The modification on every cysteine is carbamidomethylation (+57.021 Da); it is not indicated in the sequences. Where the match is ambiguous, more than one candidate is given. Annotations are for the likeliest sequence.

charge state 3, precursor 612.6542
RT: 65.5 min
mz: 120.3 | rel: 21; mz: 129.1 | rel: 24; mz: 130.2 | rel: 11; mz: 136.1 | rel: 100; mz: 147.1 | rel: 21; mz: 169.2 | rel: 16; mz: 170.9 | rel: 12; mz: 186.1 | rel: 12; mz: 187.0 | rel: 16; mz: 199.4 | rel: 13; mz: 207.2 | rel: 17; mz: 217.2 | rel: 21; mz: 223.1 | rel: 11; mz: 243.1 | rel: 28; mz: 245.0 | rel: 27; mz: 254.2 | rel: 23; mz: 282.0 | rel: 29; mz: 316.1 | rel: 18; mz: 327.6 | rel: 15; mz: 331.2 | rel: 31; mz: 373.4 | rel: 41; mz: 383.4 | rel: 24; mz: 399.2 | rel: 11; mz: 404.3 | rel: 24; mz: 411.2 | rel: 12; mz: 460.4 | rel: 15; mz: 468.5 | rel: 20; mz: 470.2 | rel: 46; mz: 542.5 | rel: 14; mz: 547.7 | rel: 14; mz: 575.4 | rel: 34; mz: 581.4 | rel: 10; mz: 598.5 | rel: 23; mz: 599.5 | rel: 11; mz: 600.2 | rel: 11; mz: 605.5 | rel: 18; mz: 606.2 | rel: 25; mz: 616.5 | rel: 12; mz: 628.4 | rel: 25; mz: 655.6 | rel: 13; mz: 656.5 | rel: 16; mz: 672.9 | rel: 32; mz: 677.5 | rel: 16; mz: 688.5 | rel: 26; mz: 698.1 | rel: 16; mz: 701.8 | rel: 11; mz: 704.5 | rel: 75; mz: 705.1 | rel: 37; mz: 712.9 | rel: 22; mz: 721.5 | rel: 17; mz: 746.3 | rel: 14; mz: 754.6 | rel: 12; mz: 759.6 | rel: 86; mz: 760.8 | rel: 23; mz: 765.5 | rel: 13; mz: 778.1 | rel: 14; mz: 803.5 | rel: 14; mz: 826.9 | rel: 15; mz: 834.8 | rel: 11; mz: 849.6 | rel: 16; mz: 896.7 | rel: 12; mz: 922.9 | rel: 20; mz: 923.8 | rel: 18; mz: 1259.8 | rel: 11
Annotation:
m/z 147.1: y1
m/z 331.2: y3
m/z 460.4: y4
m/z 575.4: y5
m/z 688.5: y6
m/z 759.6: y7
m/z 704.5: y12²⁺
m/z 470.2: y12³⁺
m/z 187.0: b2
m/z 129.1: y1-H2O
m/z 411.2: b4-H2O
m/z 136.1: Imm-Y
m/z 760.8: y7 isotope
Putative IDs:
  EGLEPM[Oxidation]KLYAIDEAIK (prob. 99%)
PTMs: oxidation on M6
Error: +1.2 ppm
Explained intensity: 36%
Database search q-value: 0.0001
From protein: Large ribosomal subunit protein uL1 (rplA, A9W8M1)
Taxon: Methylorubrum extorquens
Observed mass: 1834.941 Da

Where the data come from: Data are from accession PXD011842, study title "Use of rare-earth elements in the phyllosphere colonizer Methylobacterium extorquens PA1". Sample from Methylorubrum extorquens PA1. Experimental condition: strain: PA1; material: bacterial cells. The protein sample was treated with trypsin for digestion. Acquisition details: instrument Orbitrap Fusion, fragmentation HCD. MS2 resolution: low (0.5 m/z tolerance).